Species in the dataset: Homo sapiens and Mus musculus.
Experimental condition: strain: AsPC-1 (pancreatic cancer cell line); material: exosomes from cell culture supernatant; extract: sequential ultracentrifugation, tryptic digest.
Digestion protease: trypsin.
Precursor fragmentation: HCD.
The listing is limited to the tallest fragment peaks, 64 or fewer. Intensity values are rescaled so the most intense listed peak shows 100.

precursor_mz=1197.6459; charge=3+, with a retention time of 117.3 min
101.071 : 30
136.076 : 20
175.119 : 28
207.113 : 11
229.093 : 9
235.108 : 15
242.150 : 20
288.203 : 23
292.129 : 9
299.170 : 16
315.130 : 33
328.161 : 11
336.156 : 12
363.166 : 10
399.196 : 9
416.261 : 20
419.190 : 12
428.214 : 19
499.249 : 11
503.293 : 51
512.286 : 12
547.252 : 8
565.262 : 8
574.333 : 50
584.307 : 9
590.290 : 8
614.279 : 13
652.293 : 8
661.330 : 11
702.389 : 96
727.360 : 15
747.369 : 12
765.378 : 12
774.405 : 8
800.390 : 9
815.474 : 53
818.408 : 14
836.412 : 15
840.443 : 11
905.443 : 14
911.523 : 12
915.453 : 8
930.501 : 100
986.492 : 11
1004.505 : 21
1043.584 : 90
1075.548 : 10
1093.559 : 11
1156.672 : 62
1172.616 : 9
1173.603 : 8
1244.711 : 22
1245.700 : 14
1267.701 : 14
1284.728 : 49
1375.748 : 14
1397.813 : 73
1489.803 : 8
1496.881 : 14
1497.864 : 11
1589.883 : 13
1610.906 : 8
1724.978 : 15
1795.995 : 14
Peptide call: AYTTQSLASVAYQINALANNVLQLLDIQASQLR (0.99)
Monoisotopic mass: 3589.9104 Da | Intensity explained: 80% | Measured neutral mass: 3589.916 Da | Order not shown by the fragments: A1-Y2, T4-Q5, S9-A11, Y12-L17
Labelled peaks:
y1 175.12
y2 288.20
y3 416.26
y4 503.29
y5 574.33
y6 702.39
y7 815.47
y8 930.50
y9 1043.58
y10 1156.67
y11 1284.73
y12 1397.81
y13 1496.88
y15 1724.98
y16 1796.00
b2 235.11
b3 336.16
b5 565.26
b6 652.29
b7 765.38
b8 836.41
b11 1093.56
y11-NH3 1267.70
b4-H2O 419.19
b5-H2O 547.25
b7-H2O 747.37
b8-H2O 818.41
b9-H2O 905.44
b10-H2O 1004.51
b11-H2O 1075.55
a2 207.11
internal NN 229.09
internal QI 242.15
internal YQ 292.13
internal INA 299.17
internal NNV 328.16
internal AYQ 363.17
internal ANNV 399.20
internal DIQA 428.21
imm Q 101.07
imm Y 136.08